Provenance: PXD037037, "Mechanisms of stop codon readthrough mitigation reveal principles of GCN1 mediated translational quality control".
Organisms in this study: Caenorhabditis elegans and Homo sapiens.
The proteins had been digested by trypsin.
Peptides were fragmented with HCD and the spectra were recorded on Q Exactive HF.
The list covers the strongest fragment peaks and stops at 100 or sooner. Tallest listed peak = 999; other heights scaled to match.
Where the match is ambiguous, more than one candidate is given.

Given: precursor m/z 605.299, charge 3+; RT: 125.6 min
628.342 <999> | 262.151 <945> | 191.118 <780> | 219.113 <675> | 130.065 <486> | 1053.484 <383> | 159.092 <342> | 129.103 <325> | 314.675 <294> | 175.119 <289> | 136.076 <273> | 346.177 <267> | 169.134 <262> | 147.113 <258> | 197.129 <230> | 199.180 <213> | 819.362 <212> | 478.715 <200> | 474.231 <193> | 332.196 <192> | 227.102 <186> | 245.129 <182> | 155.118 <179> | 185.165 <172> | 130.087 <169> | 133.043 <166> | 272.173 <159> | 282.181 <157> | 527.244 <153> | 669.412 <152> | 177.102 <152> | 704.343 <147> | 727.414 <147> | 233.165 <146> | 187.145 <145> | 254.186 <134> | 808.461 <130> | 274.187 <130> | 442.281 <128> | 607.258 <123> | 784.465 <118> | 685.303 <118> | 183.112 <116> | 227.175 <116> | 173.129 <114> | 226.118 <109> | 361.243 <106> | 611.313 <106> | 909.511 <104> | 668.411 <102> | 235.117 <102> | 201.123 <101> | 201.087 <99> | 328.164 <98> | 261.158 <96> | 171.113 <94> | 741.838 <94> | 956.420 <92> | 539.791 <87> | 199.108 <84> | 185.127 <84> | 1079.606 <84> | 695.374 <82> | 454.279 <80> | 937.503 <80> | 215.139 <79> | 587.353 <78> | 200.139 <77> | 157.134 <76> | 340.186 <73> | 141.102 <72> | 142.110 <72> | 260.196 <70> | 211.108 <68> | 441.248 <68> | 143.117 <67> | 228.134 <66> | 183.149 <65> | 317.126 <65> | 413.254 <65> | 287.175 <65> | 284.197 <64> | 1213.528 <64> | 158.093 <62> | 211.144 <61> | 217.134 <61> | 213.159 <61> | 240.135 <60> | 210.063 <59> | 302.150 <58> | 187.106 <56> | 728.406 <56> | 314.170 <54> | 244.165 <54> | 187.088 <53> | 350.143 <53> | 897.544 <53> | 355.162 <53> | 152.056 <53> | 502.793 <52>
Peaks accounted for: 133.043: imm(C(cam)), 158.093: y1-NH3, 175.119: y1, 191.118: a2, 219.113: b2, 245.129: y2-NH3, 262.151: y2, 284.197: internal-LLG, 317.126: internal-GVC[Carbamidomethyl], 332.196: b3, 350.143: internal-PHD, 474.231: y4, 478.715: y8(2+), 527.244: y9(2+), 607.258: y10(2+), 685.303: y12(2+), 704.343: y6, 741.838: y13(2+), 819.362: y7, 956.420: y8, 1053.484: y9, 1213.528: y10
Assignment: AFLLGVC[Carbamidomethyl]PHDMVPDSR (secure)
Chemical formula: C79H124N22O23S2; Explained intensity: 34%; Bond coverage: 11 of 15; Taxon: Caenorhabditis elegans; Observed mass: 1812.875 Da; Residues whose order the peaks leave open: A1-F2, G5-V6, M11-V12, P13-D14